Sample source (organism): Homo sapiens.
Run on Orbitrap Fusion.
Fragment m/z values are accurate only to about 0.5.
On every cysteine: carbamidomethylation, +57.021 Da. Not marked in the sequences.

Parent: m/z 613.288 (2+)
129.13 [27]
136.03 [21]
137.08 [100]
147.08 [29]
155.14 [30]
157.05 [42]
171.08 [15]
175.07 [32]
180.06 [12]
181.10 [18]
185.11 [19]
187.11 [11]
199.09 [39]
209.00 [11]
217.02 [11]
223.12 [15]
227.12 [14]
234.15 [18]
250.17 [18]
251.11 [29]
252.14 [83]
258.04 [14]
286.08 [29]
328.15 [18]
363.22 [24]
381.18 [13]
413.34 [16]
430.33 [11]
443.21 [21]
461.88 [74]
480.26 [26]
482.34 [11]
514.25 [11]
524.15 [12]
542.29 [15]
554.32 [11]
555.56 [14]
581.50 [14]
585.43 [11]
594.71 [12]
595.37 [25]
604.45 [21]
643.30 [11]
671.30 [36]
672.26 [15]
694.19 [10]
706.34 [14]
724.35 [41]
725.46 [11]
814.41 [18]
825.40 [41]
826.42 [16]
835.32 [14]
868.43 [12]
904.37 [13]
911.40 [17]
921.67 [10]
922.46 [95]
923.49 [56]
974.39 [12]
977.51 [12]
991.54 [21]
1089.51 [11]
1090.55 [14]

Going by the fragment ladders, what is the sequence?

Precursor m/z 613.288, charge 2+, neutral mass 1224.561 Da.

Reading the y ions from the C-terminus, with water plus a proton (19.018) as the start:
y? 155.14: +136.12 = residues left unassigned
y? 252.14: +97.00 = P
y? 381.18: +129.04 = E
y? 480.26: +99.08 = V
y? 595.37: +115.11 = D
y? 724.35: +128.98 = E
y? 825.40: +101.05 = T
y? 922.46: +97.06 = P
Remaining mass between the last y ion and MH+: 303.11 = possibly F + R, or M(+15.99) + R (order not shown)

The b series is read from the N-terminus and starts from a proton (1.007):
b2 175.07: +174.06 = perhaps S + S
b? 974.39: +799.32 = residues left unassigned
Delta mass, final b ion to full peptide (MH+ minus water): 233.17 = residues left unassigned

From b 175.07, y 922.46 and the neutral mass: 129.05 = E

Together the steps give [174.06]EPTEDVEP[136.12], with each open stretch written as its mass.

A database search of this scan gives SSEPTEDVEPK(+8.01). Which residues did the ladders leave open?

174.06 Da is SS, whose residues add up to 174.064.
136.12 Da is K(+8.01), whose residues add up to 136.109.
Its calculated mass is 1224.560 Da, and the precursor gives 1224.561.

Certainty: confident, 99%
Peak labels:
* 137.08 = y1-H2O+
* 147.08 = a2+
* 155.14 = y1+
* 157.05 = b2-H2O+
* 175.07 = b2+
* 234.15 = y2-H2O+
* 252.14 = y2+
* 286.08 = b3-H2O+
* 381.18 = y3+
* 413.34 = y7++
* 461.88 = y8++
* 480.26 = y4+
* 595.37 = y5+
* 604.45 = parent-H2O++
* 706.34 = y6-H2O+
* 724.35 = y6+
* 725.46 = y6+ M+1
* 825.40 = y7+
* 826.42 = y7+ M+1
* 922.46 = y8+
* 923.49 = y8+ M+1
* 974.39 = b9+